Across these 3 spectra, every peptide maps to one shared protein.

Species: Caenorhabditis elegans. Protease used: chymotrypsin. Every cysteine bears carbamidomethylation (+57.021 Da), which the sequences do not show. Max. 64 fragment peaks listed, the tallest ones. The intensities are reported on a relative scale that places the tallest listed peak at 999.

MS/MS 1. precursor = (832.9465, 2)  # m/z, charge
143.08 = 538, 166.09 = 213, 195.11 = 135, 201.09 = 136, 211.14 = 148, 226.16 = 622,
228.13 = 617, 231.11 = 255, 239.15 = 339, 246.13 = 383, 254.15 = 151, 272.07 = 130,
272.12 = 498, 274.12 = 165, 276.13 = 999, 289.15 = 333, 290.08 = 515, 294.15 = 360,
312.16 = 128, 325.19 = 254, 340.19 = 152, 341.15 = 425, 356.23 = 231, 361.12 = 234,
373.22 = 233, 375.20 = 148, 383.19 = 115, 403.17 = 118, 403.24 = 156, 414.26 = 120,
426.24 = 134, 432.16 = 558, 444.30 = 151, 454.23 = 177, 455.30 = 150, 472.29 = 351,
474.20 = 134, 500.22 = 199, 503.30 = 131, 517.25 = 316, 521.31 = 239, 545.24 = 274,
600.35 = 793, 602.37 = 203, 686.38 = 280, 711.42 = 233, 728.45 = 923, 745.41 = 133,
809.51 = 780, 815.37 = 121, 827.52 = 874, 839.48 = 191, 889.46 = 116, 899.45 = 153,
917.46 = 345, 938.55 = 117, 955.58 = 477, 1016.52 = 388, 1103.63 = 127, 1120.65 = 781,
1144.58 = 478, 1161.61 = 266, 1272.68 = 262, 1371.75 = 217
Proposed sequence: AAECLPKFVQKVQF
Assignment confidence: very high
Not ruled out: none
Peak labels: 276.13 = y2-18; 728.45 = int PKFVQK; 600.35 = int PKFVQ; 1120.65 = y9; 432.16 = b4; 143.08 = b2; 272.12 = b3; 1144.58 = b10; 1016.52 = b9; 294.15 = y2; 472.29 = int PKFV; 917.46 = b8; 517.25 = a5; 686.38 = b12^2+; 545.24 = b5; 1272.68 = b11; 521.31 = y4; 361.12 = int AEC; 373.22 = int PKF; 356.23 = int VQK; 1371.75 = b12; 166.09 = y1; 500.22 = int ECLP; 899.45 = b8-18; 455.30 = int VQKV; 375.20 = y3-18; 474.20 = int AECL; 503.30 = y4-18; 1103.63 = y9-17; 403.17 = int ECL; 889.46 = a8

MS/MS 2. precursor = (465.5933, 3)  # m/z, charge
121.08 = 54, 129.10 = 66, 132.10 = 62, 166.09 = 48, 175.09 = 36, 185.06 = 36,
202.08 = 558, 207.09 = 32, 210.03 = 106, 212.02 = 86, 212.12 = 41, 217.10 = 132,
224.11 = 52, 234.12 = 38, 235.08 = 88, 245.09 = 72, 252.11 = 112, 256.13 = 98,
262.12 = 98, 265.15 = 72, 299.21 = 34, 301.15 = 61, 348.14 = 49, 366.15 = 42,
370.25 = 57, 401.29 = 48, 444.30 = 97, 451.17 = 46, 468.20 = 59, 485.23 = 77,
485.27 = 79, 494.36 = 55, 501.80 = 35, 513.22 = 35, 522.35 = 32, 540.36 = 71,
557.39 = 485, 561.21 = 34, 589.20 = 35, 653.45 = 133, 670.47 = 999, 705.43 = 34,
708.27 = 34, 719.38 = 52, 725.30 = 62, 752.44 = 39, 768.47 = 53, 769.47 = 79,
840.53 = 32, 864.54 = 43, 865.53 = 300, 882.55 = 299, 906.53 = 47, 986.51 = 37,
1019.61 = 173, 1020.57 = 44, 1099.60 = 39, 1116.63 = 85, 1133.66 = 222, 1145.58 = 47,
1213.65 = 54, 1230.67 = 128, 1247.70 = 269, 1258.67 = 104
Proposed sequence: FNNHPDLRRIL
Assignment confidence: very high
Not ruled out: none
Peak labels: 670.47 = y5; 557.39 = y4; 865.53 = y7-17; 882.55 = y7; 1247.70 = y10; 1133.66 = y9; 1019.61 = y8; 653.45 = y5-17; 1230.67 = y10-17; 252.11 = int NH; 262.12 = b2; 1116.63 = y9-17; 485.23 = a4; 245.09 = b2-17; 540.36 = y4-17; 132.10 = y1; 725.30 = b6; 768.47 = y6-17; 224.11 = int NH-28; 401.29 = y3; 864.54 = y7-18; 366.15 = int NNH; 234.12 = a2; 501.80 = y8-17^2+; 513.22 = b4; 708.27 = b6-17

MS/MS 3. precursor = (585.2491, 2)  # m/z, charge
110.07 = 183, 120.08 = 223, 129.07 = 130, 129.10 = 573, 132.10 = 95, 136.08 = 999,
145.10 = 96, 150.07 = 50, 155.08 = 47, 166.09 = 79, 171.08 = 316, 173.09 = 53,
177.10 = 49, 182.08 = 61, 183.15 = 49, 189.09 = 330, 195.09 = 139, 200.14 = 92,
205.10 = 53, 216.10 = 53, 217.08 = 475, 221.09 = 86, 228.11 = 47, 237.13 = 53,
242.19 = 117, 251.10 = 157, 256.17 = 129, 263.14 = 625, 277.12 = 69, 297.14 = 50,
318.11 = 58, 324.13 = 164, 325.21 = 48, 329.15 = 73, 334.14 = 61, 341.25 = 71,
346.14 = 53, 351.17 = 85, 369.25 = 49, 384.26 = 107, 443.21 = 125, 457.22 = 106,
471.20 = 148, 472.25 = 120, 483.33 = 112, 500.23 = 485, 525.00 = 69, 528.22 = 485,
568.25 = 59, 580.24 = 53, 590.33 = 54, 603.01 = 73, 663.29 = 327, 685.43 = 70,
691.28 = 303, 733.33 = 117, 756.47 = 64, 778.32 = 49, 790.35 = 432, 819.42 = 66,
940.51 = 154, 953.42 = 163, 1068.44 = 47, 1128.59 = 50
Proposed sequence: TDYGFEGHPF
Assignment confidence: very high
Not ruled out: none
Peak labels: 136.08 = imm. Y; 263.14 = y2; 217.08 = b2; 790.35 = y7; 189.09 = a2; 120.08 = imm. F; 110.07 = imm. H; 324.13 = int EGH; 953.42 = y8; 471.20 = int FEGH; 733.33 = y6; 457.22 = y4; 166.09 = y1; 334.14 = int GFE; 568.25 = y5-18; 1068.44 = y9

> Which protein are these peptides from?
NADH dehydrogenase [ubiquinone] iron-sulfur protein 3, mitochondrial (nuo-2, Q86NC2).

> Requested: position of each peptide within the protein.
AAECLPKFVQKVQF (62-75), FNNHPDLRRIL (175-185), TDYGFEGHPF (186-195).

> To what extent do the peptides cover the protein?
Coverage by residue: 35 of 268 (13%).